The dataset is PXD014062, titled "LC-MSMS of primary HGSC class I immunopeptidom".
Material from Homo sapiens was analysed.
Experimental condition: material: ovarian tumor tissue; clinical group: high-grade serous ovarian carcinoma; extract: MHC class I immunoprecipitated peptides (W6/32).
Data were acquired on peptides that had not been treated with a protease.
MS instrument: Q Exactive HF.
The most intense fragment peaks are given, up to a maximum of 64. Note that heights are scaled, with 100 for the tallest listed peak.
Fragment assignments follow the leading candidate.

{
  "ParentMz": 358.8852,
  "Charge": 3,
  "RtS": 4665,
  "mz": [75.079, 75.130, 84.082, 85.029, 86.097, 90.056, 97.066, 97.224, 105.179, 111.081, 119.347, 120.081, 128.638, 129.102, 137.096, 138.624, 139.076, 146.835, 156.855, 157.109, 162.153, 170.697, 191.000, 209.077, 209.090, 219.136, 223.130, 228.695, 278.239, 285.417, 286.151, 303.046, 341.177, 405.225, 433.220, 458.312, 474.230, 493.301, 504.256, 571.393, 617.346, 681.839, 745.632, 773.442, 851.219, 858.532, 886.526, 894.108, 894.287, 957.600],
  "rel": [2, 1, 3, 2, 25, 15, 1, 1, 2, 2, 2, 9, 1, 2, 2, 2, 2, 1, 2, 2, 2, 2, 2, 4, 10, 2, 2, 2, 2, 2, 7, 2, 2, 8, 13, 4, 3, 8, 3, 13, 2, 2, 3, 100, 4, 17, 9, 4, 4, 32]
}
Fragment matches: Imm-L/I = 86.097 | y1 = 90.056 | Imm-F = 120.081 | b2 = 286.151 | a3 = 405.225 | b3 = 433.220 | y4 = 458.312 | b8(2+) = 493.301 | b4 = 504.256 | y5 = 571.393 | b5 = 617.346 | b6 = 773.442 | a7 = 858.532 | b7 = 886.526
Proposed sequence: REFALRLVA
Conf.: very high
Other possibilities: none in contention
Modified residues: none; Error: -0.7 ppm; Intensity explained: 67%; Cleavages seen: 7 of 8; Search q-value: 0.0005; Protein's organism: Homo sapiens; Order not fixed by the main ion series: R1-E2